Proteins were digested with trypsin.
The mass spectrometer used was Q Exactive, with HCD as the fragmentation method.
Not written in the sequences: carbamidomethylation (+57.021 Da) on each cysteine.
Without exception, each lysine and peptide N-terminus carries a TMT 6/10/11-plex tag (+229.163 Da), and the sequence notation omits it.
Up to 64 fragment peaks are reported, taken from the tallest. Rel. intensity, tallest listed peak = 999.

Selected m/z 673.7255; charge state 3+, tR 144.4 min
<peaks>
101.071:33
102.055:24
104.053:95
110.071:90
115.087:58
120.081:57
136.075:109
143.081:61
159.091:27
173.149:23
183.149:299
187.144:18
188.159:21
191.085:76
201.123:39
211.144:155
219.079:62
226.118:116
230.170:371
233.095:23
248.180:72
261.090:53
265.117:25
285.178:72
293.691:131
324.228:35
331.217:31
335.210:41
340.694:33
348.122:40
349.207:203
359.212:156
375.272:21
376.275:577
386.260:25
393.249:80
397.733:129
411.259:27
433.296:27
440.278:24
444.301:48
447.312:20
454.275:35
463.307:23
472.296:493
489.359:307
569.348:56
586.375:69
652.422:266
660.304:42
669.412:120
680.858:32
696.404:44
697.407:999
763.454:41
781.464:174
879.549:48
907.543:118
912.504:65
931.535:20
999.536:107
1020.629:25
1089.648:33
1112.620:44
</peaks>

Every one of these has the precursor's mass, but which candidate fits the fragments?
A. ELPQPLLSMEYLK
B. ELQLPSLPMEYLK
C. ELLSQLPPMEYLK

The answer is A.

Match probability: 0.99
Interpreted peaks:
b4	697.407
y1	376.275
b2	472.296
cleaved tag	230.170
y2	489.359
LP-CO internal	183.149
y3	652.422
y4	781.464
b1	359.212
LP internal	211.144
a4	669.412
b6	907.543
PQ internal	226.118
imm(Y)	136.075
y6	999.536
imm(M)	104.053
SM-CO internal	191.085
y5	912.504
SM internal	219.079
b3	569.348
ME internal	261.090
a6	879.549
a2	444.301
y7	1112.620
y4-H2O	763.454
SME internal	348.122
LS internal	201.123
PLL internal	324.228
b8-H2O	1089.648
imm(Q)	101.071
a1	331.217
PLLS internal	411.259
b7	1020.629
imm(E)	102.055
ME-CO internal	233.095